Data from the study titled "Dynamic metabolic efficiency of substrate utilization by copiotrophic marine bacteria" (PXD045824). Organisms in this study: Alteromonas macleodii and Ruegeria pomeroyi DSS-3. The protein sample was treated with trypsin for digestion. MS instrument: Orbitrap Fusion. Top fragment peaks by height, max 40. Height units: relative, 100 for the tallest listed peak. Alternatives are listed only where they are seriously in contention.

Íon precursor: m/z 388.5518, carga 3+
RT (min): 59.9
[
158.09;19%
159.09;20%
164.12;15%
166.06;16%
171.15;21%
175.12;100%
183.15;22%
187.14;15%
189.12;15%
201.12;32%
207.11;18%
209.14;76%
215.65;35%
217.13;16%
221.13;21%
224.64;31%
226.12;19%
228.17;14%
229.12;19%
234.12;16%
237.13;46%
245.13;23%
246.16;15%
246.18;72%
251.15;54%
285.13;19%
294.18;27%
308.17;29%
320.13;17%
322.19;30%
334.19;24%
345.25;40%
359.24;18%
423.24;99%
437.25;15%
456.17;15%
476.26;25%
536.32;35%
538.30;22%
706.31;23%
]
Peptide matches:
1. LHGPADDLVVK, probability 99%
Modifications: none | Elemental formula: C52H86N14O16 | Share of listed intensity explained: 23% | Cleavages seen: 6 of 10 | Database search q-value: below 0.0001 | Neutral mass: 1162.634 Da
Explained peaks: {"int(GPA)": 226.12, "y2-H2O": 228.17, "y2": 246.18, "b2": 251.15, "b3": 308.17, "y3": 345.25, "b5": 476.26, "b7": 706.31}